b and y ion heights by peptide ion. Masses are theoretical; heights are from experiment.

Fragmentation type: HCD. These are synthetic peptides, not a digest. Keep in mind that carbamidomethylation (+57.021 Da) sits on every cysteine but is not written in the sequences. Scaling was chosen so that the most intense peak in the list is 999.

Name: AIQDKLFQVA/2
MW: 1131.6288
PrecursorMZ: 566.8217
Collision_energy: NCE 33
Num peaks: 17
185.128 999 b2
189.123 899 y2
313.187 300 b3
317.182 120 y3
353.218 50 y6 2+
408.734 60 b7 2+
428.214 150 b4
464.250 80 y4
472.764 60 b8 2+
522.298 190 b9 2+
556.309 210 b5
669.393 589 b6
705.429 160 y6
816.461 709 b7
820.456 410 y7
944.520 809 b8
948.515 490 y8

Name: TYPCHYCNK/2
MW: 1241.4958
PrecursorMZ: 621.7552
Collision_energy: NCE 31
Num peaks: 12
147.113 60 y1
261.156 50 y2
265.118 100 b2
361.158 60 y5 2+
421.186 100 y3
441.173 100 y6 2+
489.700 999 y7 2+
571.231 90 y8 2+
584.250 150 y4
721.309 230 y5
881.339 170 y6
978.392 939 y7

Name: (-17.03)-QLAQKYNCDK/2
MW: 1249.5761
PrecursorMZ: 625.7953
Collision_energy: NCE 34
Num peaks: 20
147.113 310 y1
225.123 100 b2
262.140 280 y2
296.160 310 b3
414.189 120 y6 2+
422.170 410 y3
424.219 130 b4
478.219 60 y7 2+
513.737 220 y8 2+
536.213 529 y4
552.314 40 b5
570.279 20 y9 2+
699.277 999 y5
715.377 180 b6
827.372 619 y6
829.420 80 b7
955.430 80 y7
989.451 20 b8
1026.467 70 y8
1104.478 70 b9

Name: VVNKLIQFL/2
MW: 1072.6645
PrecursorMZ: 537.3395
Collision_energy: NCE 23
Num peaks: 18
132.102 220 y1
199.144 579 b2
279.170 939 y2
313.187 60 b3
398.258 310 b7 2+
407.229 260 y3
441.282 80 b4
471.792 310 b8 2+
487.805 60 y8 2+
520.313 70 y4
554.366 150 b5
633.397 40 y5
667.450 420 b6
761.492 80 y6
795.509 939 b7
875.535 999 y7
942.577 250 b8
974.603 130 y8

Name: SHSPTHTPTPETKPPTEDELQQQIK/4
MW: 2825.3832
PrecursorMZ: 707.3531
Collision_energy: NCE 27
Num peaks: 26
147.113 43 y1
225.098 869 b2
312.130 217 b3
324.148 217 b6 2+
374.672 739 b7 2+
473.723 304 b9 2+
627.658 521 y16 3+
644.373 43 y5
647.290 130 b6
661.341 43 y17 3+
690.652 43 b19 3+
693.692 434 y18 3+
701.341 87 b13 2+
713.365 521 y12 2+
727.374 174 y19 3+
748.337 348 b7
827.936 87 y14 2+
839.094 174 y22 3+
868.105 565 y23 3+
886.499 43 y7
940.984 999 y16 2+
946.438 43 b9
991.507 87 y17 2+
1040.034 608 y18 2+
1090.558 87 y19 2+
1425.722 217 y12

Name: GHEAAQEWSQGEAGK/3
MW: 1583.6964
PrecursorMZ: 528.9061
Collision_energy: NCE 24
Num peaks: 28
147.113 20 y1
195.088 40 b2
204.134 60 y2
275.171 90 y3
295.151 40 y6 2+
297.635 100 b6 2+
324.130 40 b3
338.667 130 y7 2+
362.156 110 b7 2+
395.167 60 b4
404.214 30 y4
431.706 190 y8 2+
455.196 130 b8 2+
461.235 370 y5
466.204 200 b5
496.228 10 y9 2+
498.712 80 b9 2+
562.741 20 b10 2+
589.294 280 y6
591.252 20 b11 2+
594.263 270 b6
655.773 20 b12 2+
676.326 999 y7
723.306 759 b7
862.405 300 y8
909.385 80 b8
991.448 100 y9
996.417 30 b9

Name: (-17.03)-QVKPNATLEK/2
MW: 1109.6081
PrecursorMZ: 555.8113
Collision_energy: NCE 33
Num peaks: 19
147.113 619 y1
211.108 20 b2
276.155 310 y2
339.203 90 b3
361.695 30 b7 2+
386.714 120 y7 2+
389.239 150 y3
436.255 60 b4
450.761 250 y8 2+
490.287 130 y4
550.298 40 b5
561.324 100 y5
621.336 70 b6
675.367 90 y6
722.383 80 b7
772.420 999 y7
835.467 70 b8
900.515 20 y8
964.510 60 b9

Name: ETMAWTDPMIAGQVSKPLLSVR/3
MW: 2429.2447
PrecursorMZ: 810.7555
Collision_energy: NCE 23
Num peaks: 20
175.119 10 y1
231.098 70 b2
362.138 90 b3
433.175 160 b4
592.362 20 y11 2+
619.254 70 b5
627.880 40 y12 2+
684.440 40 y6
720.302 20 b6
798.469 470 y15 2+
835.329 20 b7
855.982 370 y16 2+
899.567 20 y8
906.506 999 y17 2+
978.982 30 b18 2+
999.546 659 y18 2+
1035.064 290 y19 2+
1100.584 100 y20 2+
1183.716 20 y11
1254.753 20 y12

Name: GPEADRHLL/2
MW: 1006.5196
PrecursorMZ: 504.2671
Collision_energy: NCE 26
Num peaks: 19
132.102 20 y1
155.081 120 b2
245.186 120 y2
284.124 110 b3
355.161 30 b4
362.709 20 y6 2+
382.178 250 b7 2+
382.245 30 y3
427.230 40 y7 2+
438.720 999 b8 2+
470.188 40 b5
475.756 150 y8 2+
538.346 100 y4
626.289 50 b6
653.373 130 y5
724.410 250 y6
763.348 350 b7
853.453 210 y7
876.432 30 b8